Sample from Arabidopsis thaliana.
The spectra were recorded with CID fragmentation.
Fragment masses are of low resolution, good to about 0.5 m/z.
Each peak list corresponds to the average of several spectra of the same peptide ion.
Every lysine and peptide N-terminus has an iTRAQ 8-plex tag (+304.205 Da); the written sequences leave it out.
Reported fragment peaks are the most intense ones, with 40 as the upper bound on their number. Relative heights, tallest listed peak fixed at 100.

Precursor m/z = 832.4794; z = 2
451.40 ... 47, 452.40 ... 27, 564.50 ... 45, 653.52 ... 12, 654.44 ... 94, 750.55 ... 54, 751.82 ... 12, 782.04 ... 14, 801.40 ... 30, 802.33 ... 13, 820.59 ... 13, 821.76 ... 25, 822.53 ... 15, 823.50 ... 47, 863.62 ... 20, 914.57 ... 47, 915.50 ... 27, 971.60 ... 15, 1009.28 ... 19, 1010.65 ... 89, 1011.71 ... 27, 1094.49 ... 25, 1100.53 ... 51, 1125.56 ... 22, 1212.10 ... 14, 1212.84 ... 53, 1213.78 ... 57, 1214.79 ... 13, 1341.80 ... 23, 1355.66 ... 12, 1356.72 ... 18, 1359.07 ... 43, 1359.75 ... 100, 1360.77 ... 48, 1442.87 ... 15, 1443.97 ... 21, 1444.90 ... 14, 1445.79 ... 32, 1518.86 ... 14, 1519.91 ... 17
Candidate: FSDFIGELK (99%)
Formula: C64[13C]14H122N16[15N]2O21
Share of listed intensity explained: 59%
Bond coverage: 7 of 8
Protein: Probable plastid-lipid-associated protein 12, chloroplastic (PAP12, Q8LAP6)
Protein positions: 172-180
Species: Arabidopsis thaliana
Residues the ladder does not order: S2-D3
Interpreted peaks: 451.40 y1+, 564.50 y2+, 750.55 y4+, 863.62 y5+, 1010.65 y6+, 1212.84 y8+, 452.40 b1+, 654.44 b3+, 801.40 b4+, 914.57 b5+, 971.60 b6+, 1100.53 b7+, 1213.78 b8+, 823.50 parent-H2O++, 802.33 b4+ isotope, 915.50 b5+ isotope, 1011.71 y6+ isotope, 1214.79 b8+ isotope